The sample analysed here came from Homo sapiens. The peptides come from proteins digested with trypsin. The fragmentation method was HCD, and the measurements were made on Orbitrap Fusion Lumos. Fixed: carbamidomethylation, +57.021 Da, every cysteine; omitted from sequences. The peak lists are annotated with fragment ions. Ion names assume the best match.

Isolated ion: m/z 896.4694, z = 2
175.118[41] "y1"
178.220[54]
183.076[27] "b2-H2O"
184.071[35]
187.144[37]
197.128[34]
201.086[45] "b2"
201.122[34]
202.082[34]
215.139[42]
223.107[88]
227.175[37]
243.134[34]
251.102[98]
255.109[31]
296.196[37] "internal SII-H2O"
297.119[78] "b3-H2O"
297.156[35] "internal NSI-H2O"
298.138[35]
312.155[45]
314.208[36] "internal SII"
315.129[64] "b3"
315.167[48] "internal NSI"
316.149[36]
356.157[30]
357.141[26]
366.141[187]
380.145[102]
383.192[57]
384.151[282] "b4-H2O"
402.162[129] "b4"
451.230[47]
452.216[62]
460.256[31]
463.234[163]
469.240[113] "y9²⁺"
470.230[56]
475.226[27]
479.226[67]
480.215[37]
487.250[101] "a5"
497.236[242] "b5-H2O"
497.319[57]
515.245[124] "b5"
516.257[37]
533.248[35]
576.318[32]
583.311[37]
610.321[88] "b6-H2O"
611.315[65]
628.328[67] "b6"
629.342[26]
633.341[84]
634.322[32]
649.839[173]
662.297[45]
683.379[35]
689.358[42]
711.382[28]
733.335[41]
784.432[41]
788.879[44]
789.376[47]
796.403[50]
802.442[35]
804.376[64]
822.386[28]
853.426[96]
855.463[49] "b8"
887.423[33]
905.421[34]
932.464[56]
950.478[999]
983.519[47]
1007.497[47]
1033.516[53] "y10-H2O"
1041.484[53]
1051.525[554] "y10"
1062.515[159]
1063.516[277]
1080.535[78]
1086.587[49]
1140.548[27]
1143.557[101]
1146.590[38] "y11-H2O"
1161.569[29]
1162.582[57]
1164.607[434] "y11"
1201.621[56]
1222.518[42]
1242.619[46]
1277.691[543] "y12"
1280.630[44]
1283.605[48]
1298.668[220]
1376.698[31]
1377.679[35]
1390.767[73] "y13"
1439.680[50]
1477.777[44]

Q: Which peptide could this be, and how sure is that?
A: AENSIILNGSVMVSTTR
Probability: 99%

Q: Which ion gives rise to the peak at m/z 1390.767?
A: You are looking at y13 at m/z 1390.767, which corresponds to the last 13 residues (IILNGSVMVSTTR), charge 1+.

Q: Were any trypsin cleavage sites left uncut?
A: Missed sites: 0.